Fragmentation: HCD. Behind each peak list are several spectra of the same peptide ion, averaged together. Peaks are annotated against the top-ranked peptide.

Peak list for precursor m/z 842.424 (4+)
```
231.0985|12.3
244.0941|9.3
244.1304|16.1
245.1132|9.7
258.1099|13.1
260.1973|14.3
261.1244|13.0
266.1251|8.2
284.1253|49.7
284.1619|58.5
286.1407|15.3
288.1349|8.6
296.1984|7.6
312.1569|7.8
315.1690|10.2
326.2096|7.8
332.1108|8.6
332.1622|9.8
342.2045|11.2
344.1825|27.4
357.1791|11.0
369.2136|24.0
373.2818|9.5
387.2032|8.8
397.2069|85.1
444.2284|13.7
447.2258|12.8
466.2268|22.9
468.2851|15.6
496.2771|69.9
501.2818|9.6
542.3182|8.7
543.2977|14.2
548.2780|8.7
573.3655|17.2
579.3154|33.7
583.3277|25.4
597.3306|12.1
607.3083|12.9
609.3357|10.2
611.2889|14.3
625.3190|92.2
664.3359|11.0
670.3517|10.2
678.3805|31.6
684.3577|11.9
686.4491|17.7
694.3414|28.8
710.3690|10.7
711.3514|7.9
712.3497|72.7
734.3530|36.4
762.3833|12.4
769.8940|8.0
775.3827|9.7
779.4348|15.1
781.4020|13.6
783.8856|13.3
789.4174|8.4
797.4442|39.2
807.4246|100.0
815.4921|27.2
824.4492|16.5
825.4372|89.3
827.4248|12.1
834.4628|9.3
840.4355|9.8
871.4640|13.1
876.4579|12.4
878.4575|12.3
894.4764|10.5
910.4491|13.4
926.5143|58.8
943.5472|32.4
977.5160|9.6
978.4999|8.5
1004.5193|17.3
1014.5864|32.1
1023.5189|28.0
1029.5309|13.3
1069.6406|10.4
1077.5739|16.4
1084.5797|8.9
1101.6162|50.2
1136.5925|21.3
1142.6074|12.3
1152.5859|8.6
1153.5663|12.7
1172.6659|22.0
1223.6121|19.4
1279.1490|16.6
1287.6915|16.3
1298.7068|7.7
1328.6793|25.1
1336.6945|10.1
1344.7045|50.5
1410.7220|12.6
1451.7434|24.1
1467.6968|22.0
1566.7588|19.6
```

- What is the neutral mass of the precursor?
  Neutral mass: 3365.667 Da; formula: (m/z − 1.00728) × 4.

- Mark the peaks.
  284.1619 y3
447.2258 y4
548.2780 y5
711.3514 y6
315.1690 b3
781.4020 b7
894.4764 b8
1023.5189 b9
1136.5925 b10
1223.6121 b11
1467.6968 b13
734.3530 b13^2
1566.7588 b14
783.8856 b14^2
840.4355 b15^2
1279.1490 b23^2
1328.6793 b24^2
876.4579 b8-H2O
775.3827 b14-NH3^2
1451.7434 b26-H2O^2

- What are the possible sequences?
  TNVESLHLELSEDVLAEIEAVHQVYTYPAP
Certainty: 99%

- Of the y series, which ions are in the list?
  y3, y4, y5 and y6.

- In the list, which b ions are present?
  b3, b7, b8, b9, b10, b11, b13, b14, b15, b23 and b24.

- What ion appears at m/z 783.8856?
  The peak at m/z 783.8856 is b14^2: the first 14 residues (TNVESLHLELSEDV), charge 2+.